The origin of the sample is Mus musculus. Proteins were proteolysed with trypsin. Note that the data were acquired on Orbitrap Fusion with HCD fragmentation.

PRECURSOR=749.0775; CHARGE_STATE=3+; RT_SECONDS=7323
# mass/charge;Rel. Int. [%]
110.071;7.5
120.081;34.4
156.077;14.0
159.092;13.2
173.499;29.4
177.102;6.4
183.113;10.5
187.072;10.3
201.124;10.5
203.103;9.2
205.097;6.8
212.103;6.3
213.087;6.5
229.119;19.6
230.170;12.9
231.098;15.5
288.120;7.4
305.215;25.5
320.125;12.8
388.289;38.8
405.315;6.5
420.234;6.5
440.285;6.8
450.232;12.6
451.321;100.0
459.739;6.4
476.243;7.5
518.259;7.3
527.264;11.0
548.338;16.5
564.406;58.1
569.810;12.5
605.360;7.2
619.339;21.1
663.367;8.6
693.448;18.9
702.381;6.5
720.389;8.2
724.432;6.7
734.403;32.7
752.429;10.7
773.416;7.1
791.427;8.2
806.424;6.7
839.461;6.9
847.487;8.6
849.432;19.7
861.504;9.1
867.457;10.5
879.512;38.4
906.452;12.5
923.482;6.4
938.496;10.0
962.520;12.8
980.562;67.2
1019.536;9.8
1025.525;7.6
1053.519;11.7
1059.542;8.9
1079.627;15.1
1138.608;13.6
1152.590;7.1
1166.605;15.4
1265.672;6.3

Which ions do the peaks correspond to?
120.081 → imm F
177.102 → internal GF-CO
187.072 → internal DA
201.124 → a2
203.103 → internal TE-CO
205.097 → internal GF
213.087 → internal TE-H2O
229.119 → b2
231.098 → internal TE
288.120 → internal TEG
305.215 → cleaved tag
320.125 → internal DGF
451.321 → y1
548.338 → internal DK(tmtpro)
564.406 → y2
605.360 → internal K(tmtpro)DG
663.367 → internal DK(tmtpro)D
693.448 → y3
720.389 → internal DK(tmtpro)DG
734.403 → internal DADK(tmtpro)
752.429 → internal K(tmtpro)DGF
847.487 → b5
861.504 → y5-H2O
879.512 → y5
962.520 → b6
980.562 → y6
1019.536 → b7
1079.627 → y7
1138.608 → a8
1166.605 → b8
1265.672 → b9

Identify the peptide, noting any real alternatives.
1. IDADK(tmtpro)DGFVTEGELK(tmtpro) 0.99